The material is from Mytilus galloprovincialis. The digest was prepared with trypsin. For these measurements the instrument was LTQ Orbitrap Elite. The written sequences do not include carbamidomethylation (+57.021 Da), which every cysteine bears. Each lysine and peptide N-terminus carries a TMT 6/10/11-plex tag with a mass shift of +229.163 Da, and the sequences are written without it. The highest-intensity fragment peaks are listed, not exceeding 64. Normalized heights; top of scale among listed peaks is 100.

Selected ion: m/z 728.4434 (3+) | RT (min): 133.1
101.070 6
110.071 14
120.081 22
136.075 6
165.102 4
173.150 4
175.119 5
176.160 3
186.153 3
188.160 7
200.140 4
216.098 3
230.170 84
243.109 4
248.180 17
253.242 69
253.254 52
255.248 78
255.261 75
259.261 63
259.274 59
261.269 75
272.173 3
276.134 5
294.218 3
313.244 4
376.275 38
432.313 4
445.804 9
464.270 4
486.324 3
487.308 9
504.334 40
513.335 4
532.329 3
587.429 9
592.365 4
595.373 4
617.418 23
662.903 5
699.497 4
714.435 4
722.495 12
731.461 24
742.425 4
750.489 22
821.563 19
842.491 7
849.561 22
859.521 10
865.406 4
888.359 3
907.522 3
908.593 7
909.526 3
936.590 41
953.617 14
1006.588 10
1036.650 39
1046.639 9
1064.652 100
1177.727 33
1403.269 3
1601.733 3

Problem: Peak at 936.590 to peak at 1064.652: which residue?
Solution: Spacing 128.062 -> glutamine (Q), residue mass 128.059.

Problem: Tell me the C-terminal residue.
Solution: The residue is lysine (K).

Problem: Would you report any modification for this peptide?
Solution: Negative.

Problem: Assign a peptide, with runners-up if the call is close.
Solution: KYVSQLFQNLQK (prob. 99%)

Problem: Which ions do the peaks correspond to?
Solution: imm(Q) 101.070, imm(F) 120.081, imm(Y) 136.075, whole tag 230.170, b(1)++ 294.218, y(1) 376.275, y(2)-H2O 486.324, y(2)-NH3 487.308, y(2) 504.334, b(1) 587.429, y(3) 617.418, b(7)++ 662.903, y(4)-NH3 714.435, a(2) 722.495, y(4) 731.461, b(2) 750.489, a(3) 821.563, y(5)-NH3 842.491, b(3) 849.561, y(5) 859.521, a(4) 908.593, b(4) 936.590, y(6) 1006.588, a(5) 1036.650, b(5)-H2O 1046.639, b(5) 1064.652, b(6) 1177.727

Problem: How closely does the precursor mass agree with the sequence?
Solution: theoretical_mz=728.4434; error=+0.1 ppm.

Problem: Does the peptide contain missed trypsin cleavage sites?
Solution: Cleavage did not occur after K1; the total is 1.

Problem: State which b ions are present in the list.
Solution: b1, b2, b3, b4, b5, b6 and b7.